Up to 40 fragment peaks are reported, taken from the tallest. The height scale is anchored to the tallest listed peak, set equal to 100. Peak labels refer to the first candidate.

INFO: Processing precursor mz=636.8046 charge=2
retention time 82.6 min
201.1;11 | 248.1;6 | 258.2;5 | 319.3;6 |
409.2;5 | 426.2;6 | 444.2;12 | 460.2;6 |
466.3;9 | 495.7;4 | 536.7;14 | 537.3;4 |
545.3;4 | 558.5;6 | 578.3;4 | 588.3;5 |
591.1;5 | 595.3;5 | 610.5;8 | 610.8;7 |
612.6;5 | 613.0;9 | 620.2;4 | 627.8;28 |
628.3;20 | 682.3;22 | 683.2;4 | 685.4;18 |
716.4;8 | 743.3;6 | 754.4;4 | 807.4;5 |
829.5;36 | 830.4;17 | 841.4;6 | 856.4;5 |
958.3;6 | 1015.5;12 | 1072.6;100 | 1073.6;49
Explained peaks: y2 +TK at 248.1; y3 +A at 319.3; y4 +F at 466.3; y5 +E at 595.3; y6 +S at 682.3; y7 +F at 829.5; y9 +GE at 1015.5; y10 +G at 1072.6; y10^2+ at 536.7; b2 +SI at 201.1; b3 +G at 258.2; b5 +GE at 444.2; b8 +FSE at 807.4; y5-17 at 578.3; b5-18 at 426.2; parent-18^2+ at 627.8; y6 13C at 683.2; y7 13C at 830.4; y10 13C at 1073.6
Peptide call: SIGGEFSEFATK
P(correct): 99%
Modified residues: none | Elemental formula: C57H85N13O20 | Calculated monoisotopic mass: 1271.6034 Da | Precursor mass error: -6.9 ppm | Share of listed intensity explained: 71% | Cleavages seen: 8 of 11 | From protein: Uncharacterized protein (AB1Y20_009717, A0AB34K2U5) | Protein's organism: Prymnesium parvum

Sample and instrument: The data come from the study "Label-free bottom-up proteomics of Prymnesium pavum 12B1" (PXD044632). The sample derives from Prymnesium parvum. The sample: strain: 12B1; material: lyophilized cell pellet; extract: tryptic peptides (urea/SDS lysate). Digestion: trypsin. Instrument used: Orbitrap Fusion. Fragmentation used: CID. The fragment scans are low resolution (about ±0.5 m/z).